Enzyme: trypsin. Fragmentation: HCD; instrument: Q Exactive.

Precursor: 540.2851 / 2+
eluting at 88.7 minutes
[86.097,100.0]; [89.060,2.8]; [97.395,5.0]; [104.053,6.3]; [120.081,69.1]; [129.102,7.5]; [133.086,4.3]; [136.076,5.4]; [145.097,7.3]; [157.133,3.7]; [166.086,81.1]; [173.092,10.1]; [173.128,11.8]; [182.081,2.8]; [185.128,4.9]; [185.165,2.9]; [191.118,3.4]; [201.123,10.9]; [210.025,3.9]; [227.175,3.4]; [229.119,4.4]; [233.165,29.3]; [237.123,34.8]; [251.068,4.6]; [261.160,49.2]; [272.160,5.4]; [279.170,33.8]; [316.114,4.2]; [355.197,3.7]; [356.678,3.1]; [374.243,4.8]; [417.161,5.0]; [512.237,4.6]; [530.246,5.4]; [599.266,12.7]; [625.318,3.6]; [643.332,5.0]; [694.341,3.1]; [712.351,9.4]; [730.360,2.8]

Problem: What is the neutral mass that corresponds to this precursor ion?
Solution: 1078.556 Da = 2 × (m/z − 1.00728).

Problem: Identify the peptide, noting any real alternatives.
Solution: TAEDLLSIAF (99%)

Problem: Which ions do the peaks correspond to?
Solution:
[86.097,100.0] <immonium L/I>; [89.060,2.8] <n/a>; [97.395,5.0] <n/a>; [104.053,6.3] <n/a>; [120.081,69.1] <immonium F>; [129.102,7.5] <n/a>; [133.086,4.3] <n/a>; [136.076,5.4] <n/a>; [145.097,7.3] <a2>; [157.133,3.7] <IA-CO internal>; [166.086,81.1] <y1>; [173.092,10.1] <b2>; [173.128,11.8] <LS-CO internal>; [182.081,2.8] <n/a>; [185.128,4.9] <IA internal>; [185.165,2.9] <n/a>; [191.118,3.4] <n/a>; [201.123,10.9] <LS internal>; [210.025,3.9] <n/a>; [227.175,3.4] <LL internal>; [229.119,4.4] <DL internal>; [233.165,29.3] <n/a>; [237.123,34.8] <y2>; [251.068,4.6] <n/a>; [261.160,49.2] <n/a>; [272.160,5.4] <SIA internal>; [279.170,33.8] <n/a>; [316.114,4.2] <AED internal>; [355.197,3.7] <n/a>; [356.678,3.1] <n/a>; [374.243,4.8] <n/a>; [417.161,5.0] <b4>; [512.237,4.6] <b5-H2O>; [530.246,5.4] <b5>; [599.266,12.7] <n/a>; [625.318,3.6] <b6-H2O>; [643.332,5.0] <b6>; [694.341,3.1] <n/a>; [712.351,9.4] <b7-H2O>; [730.360,2.8] <b7>